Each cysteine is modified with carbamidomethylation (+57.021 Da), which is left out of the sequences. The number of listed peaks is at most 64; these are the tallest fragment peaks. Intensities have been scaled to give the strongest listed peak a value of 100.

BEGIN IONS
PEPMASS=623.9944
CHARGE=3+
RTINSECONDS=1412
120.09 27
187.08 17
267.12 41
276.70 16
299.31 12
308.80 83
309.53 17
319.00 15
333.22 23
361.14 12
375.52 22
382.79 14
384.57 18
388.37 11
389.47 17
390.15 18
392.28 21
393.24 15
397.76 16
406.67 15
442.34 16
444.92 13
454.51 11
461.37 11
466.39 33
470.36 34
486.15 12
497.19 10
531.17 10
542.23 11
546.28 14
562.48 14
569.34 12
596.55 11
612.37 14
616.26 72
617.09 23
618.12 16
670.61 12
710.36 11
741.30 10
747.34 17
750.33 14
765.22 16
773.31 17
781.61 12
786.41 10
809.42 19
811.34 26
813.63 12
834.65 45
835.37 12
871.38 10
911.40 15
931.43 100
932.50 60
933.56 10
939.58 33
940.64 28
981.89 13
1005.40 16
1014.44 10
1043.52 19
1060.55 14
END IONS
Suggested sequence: RKPSQTLQPSEDLADGK
Estimated confidence: very high
PTMs: none
Intensity explained: 29%
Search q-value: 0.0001
Source protein: PR domain zinc finger protein 2 (PRDM2, Q13029)
Position in protein: 418-434
Measured neutral mass: 1868.961 Da
Assigned peaks:
187.08 y2-NH3
267.12 b2-H2O
299.31 b5²⁺
390.15 y4
461.37 b8-H2O²⁺
466.39 y9²⁺
470.36 b8²⁺
562.48 b10²⁺
747.34 y7
931.43 y9
932.50 y9 isotope
939.58 b8

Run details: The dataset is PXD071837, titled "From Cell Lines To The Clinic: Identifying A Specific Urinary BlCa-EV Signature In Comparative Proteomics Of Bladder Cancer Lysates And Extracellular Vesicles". Organism of origin: Homo sapiens. Protease: trypsin. Mass spectrometer Orbitrap Eclipse, fragmentation HCD. Expect fragment mass errors of up to 0.5 m/z.